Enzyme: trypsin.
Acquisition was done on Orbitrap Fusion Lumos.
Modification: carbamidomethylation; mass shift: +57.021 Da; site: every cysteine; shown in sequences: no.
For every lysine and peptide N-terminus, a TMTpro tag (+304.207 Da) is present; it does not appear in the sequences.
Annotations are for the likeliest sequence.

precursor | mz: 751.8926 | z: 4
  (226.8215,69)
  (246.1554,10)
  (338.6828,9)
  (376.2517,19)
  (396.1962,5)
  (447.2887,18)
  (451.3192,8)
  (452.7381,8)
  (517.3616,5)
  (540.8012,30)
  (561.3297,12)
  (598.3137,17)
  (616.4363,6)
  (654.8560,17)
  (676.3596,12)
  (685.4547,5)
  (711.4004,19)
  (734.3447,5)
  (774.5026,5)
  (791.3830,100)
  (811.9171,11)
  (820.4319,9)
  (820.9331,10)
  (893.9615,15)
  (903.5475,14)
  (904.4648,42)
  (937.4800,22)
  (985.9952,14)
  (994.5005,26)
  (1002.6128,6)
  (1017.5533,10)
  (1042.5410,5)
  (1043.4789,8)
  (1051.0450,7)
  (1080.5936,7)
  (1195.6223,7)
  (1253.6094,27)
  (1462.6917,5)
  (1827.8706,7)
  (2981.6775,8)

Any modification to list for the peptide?
Yes, it carries dioxidation on W11.

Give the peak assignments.
mz,ion
246.16,y_2+ +AR
1080.59,y_7+
540.80,y_7++
1195.62,y_8+ +D
598.31,y_8++
654.86,y_9++ +L
711.40,y_10++ +L
820.43,y_11++ +W[Dioxidation]
893.96,y_12++ +F
937.48,y_13++ +S
994.50,y_14++ +N
1051.05,y_15++ +L
376.25,b_1+ +A
447.29,b_2+ +A
561.33,b_3+ +N
676.36,b_4+ +D
791.38,b_5+ +D
904.46,b_6+ +L
1017.55,b_7+ +L
811.92,y_11-NH3++
986.00,y_14-NH3++
1042.54,y_15-NH3++
820.93,y_11++ M+1

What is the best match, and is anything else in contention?
* AANDDLLNSFW[Dioxidation]LLDSEKGEAR	90%

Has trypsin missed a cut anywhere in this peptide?
1 missed, following K17.

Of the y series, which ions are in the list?
y2, y7, y8, y9, y10, y11, y12, y13, y14 and y15.

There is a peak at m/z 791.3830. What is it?
The annotation at m/z 791.3830 is b_5+, which stands for the first 5 residues (AANDD), charge 1+.

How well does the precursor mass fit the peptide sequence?
The mass error is -0.7 ppm, as the calculated m/z is 751.8931.